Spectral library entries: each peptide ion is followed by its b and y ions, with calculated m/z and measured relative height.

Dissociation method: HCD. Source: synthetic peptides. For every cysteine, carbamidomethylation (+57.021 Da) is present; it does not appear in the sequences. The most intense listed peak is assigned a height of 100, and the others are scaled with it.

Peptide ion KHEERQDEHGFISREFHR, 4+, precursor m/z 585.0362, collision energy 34
175.119 51 y(1)
266.161 4 b(2)
416.190 3 b(10) 3+
429.223 6 y(10) 3+
459.246 6 y(3)
462.220 4 b(7) 2+
472.757 4 y(7) 2+
553.266 80 y(13) 3+
574.802 16 y(9) 2+
588.289 4 y(4)
605.300 7 y(14) 3+
643.331 15 y(10) 2+
648.314 23 y(15) 3+
691.328 63 y(16) 3+
697.316 5 b(11) 2+
707.852 16 y(11) 2+
737.014 100 y(17) 3+
765.366 6 y(12) 2+
829.395 5 y(13) 2+
907.446 4 y(14) 2+
923.433 4 b(7)

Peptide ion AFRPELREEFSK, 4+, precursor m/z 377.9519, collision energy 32
147.113 77 y(1)
188.111 8 b(3) 2+
219.113 4 b(2)
234.145 51 y(2)
375.214 10 b(3)
378.865 5 y(9) 3+
381.213 18 y(3)
398.203 3 y(6) 2+
430.898 31 y(10) 3+
435.751 3 b(7) 2+
454.745 51 y(7) 2+
479.921 100 y(11) 3+
500.272 10 b(8) 2+
510.256 10 y(4)
519.267 8 y(8) 2+
564.793 23 b(9) 2+
567.793 39 y(9) 2+
601.309 4 b(5)
638.328 16 b(10) 2+
639.298 10 y(5)
645.844 6 y(10) 2+
908.484 3 y(7)
1037.526 3 y(8)
1134.579 1 y(9)

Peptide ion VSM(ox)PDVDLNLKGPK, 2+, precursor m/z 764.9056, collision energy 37
147.113 13 y(1)
187.108 16 b(2)
244.166 20 y(2)
301.187 57 y(3)
334.143 3 b(3)
429.282 37 y(4)
542.366 15 y(5)
598.338 46 y(11) 2+
656.409 24 y(6)
769.493 39 y(7)
884.520 46 y(8)
983.588 36 y(9)
1098.615 27 y(10)
1195.668 100 y(11)

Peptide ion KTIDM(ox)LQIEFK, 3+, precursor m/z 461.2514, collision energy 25
147.113 12 y(1)
229.634 1 b(4) 2+
230.150 3 b(2)
268.658 5 y(4) 2+
294.181 48 y(2)
303.152 39 b(5) 2+
332.687 3 y(5) 2+
343.234 7 b(3)
359.694 7 b(6) 2+
389.229 4 y(6) 2+
423.224 23 y(3)
423.723 7 b(7) 2+
458.261 39 b(4)
462.747 2 y(7) 2+
480.265 1 b(8) 2+
520.260 2 y(8) 2+
536.308 100 y(4)
576.802 1 y(9) 2+
605.296 89 b(5)
618.321 1 b(10) 2+
627.326 1 y(10) 2+
664.366 53 y(5)
718.380 26 b(6)
777.451 16 y(6)
846.439 12 b(7)
924.486 1 y(7)
959.523 1 b(8)
1039.513 2 y(8)
1088.566 1 b(9)

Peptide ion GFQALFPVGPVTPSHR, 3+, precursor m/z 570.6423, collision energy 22
205.097 13 b(2)
248.635 2 y(4) 2+
333.156 23 b(3)
397.219 9 y(7) 2+
404.193 19 b(4)
425.730 17 y(8) 2+
496.263 11 y(4)
517.277 17 b(5)
523.791 92 y(10) 2+
597.325 100 y(11) 2+
653.867 40 y(12) 2+
664.345 8 b(6)
689.385 60 y(13) 2+
753.415 26 y(14) 2+
793.432 9 y(7)
850.453 12 y(8)
1046.574 5 y(10)

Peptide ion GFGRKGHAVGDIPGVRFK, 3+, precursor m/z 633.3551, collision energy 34
147.113 4 y(1)
205.097 3 b(2)
262.119 1 b(3)
294.181 2 y(2)
352.216 24 y(6) 2+
370.701 21 b(7) 2+
406.220 44 b(8) 2+
408.758 1 y(7) 2+
418.220 4 b(4)
450.282 2 y(3)
455.754 27 b(9) 2+
484.265 6 b(10) 2+
541.778 74 b(11) 2+
546.315 2 b(5)
549.351 2 y(4)
598.320 18 b(12) 2+
603.336 3 b(6)
606.372 13 y(5)
703.425 100 y(6)
740.395 8 b(7)
811.432 4 b(8)
816.509 25 y(7)
847.484 2 y(16) 2+
910.501 1 b(9)
931.536 5 y(8)
967.522 1 b(10)
988.557 25 y(9)
1082.549 12 b(11)
1087.626 9 y(10)
1158.663 3 y(11)
1195.633 1 b(12)

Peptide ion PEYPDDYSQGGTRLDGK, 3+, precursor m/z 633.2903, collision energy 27
147.113 9 y(1)
204.134 19 y(2)
227.103 58 b(2)
319.161 2 y(3)
390.166 26 b(3)
402.222 4 y(8) 2+
509.767 4 y(10) 2+
591.299 11 y(11) 2+
648.813 7 y(12) 2+
706.326 5 y(13) 2+
717.273 10 b(6)
754.852 100 y(14) 2+
803.437 12 y(8)
836.384 70 y(15) 2+
847.868 11 b(15) 2+
900.905 14 y(16) 2+
931.496 3 y(9)

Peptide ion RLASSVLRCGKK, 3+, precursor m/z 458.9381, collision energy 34
147.113 49 y(1)
275.208 8 y(2)
341.230 5 b(3)
442.277 8 b(8) 2+
492.260 6 y(4)
515.294 24 b(5)
550.803 17 b(10) 2+
609.853 5 y(11) 2+
614.362 25 b(6)
614.851 100 b(11) 2+